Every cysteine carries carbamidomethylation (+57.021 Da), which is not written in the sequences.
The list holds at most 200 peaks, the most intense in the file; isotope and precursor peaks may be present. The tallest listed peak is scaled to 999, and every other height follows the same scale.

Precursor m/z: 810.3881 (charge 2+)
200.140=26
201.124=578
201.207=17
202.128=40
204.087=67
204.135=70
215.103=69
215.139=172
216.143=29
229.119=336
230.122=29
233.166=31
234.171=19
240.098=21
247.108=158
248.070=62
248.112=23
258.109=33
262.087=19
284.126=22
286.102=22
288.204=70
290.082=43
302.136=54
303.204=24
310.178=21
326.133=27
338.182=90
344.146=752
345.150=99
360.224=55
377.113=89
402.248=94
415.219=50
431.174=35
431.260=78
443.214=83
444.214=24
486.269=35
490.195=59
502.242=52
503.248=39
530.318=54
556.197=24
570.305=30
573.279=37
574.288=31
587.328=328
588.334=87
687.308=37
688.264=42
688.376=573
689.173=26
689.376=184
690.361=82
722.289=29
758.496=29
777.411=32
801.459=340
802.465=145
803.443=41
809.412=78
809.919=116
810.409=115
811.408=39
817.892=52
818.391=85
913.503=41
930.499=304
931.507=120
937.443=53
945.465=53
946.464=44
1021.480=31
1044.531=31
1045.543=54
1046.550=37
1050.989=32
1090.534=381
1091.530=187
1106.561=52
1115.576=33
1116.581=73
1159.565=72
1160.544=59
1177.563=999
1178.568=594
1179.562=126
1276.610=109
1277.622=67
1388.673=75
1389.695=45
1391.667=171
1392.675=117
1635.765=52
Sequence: DIDVSCEITGQNIR (confidence 99%)
Chemical formula: C65H110N20O26S
Monoisotopic mass: 1618.7621 Da
Error: -0.3 ppm
Explained intensity: 74%
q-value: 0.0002
Protein: LOW QUALITY PROTEIN: uncharacterized protein LOC113519879 (LOC113519879, A0ABM3MZ11)
Taxon: Galleria mellonella
Residues whose order the peaks leave open: D1-I2, G10-Q11, I13-R14
Peak identities: a2 201.124, a2 13C 202.128, internal DV 215.103, internal IT 215.139, internal IT 13C 216.143, b2 229.119, b2 13C 230.122, internal SC 248.070, internal CE-CO 262.087, internal DVS-H2O 284.126, y2 288.204, internal CE 290.082, internal DVS 302.136, b3-H2O 326.133, b3 344.146, b3 13C 345.150, internal SCE 377.113, y3 402.248, a4 415.219, b4 443.214, b4 13C 444.214, internal SCEI 490.195, y5-NH3 570.305, y5 587.328, y5 13C 588.334, y6 688.376, y6 13C 689.376, y7 801.459, y7 13C 802.465, y8 930.499, y8 13C 931.507, y9 1090.534, y9 13C 1091.530, y10-H2O 1159.565, y10-NH3 1160.544, y10 1177.563, y10 13C 1178.568, y10 13C2 1179.562, y12 1391.667, y12 13C 1392.675

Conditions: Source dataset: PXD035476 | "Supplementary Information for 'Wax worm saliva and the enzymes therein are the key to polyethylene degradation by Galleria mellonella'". The sample was obtained from Galleria mellonella. Conditions of this sample: material: saliva; time: larva; medium: beeswax. Peptides were generated by digestion with trypsin. For these measurements the instrument was Q Exactive HF.